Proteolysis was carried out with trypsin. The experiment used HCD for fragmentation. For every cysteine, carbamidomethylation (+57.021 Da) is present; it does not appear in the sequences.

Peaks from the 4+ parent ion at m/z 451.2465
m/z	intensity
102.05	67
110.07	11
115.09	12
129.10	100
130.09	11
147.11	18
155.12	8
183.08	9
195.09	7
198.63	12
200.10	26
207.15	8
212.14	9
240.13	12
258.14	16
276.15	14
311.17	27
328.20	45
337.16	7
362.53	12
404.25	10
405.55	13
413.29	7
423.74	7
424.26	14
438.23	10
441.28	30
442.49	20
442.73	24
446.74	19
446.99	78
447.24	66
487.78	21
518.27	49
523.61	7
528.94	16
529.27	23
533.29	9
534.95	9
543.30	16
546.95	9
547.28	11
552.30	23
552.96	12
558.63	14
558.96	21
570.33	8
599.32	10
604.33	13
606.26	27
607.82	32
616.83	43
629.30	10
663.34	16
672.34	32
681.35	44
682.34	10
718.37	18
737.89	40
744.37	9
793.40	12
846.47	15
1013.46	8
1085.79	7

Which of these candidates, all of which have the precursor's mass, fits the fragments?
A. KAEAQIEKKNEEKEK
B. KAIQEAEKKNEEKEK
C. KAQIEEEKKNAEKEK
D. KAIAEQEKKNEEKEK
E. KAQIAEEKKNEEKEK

(C)

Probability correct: 99%
Interpreted peaks:
y(1)-H2O+	129.10
precursor-NH3++++	446.99
Imm-E	102.05
precursor-NH3++++ M+1	447.24
b(3)+	328.20
y(11)++	681.35
y(10)++	616.83
y(12)++	737.89
y(10)-H2O++	607.82
y(11)-H2O++	672.34
b(4)+	441.28
b(3)-NH3+	311.17
int. AQ	200.10
y(9)++	552.30
y(8)++	487.78
y(14)+++ M+1	558.96
precursor-H2O++++	446.74
y(1)+	147.11
y(6)+	718.37
y(2)-H2O+	258.14
y(9)-H2O++	543.30
y(7)+	846.47
y(14)+++	558.63
b(4)-NH3+	424.26
y(2)+	276.15
y(5)+	604.33
y(13)-NH3++	793.40
y(1)-NH3+	130.09
b(6)-NH3+	682.34
y(3)+	404.25
y(4)+	533.29
b(4)-H2O++	212.14
y(13)+++	534.95
b(5)+	570.33
a(4)+	413.29
y(7)++	423.74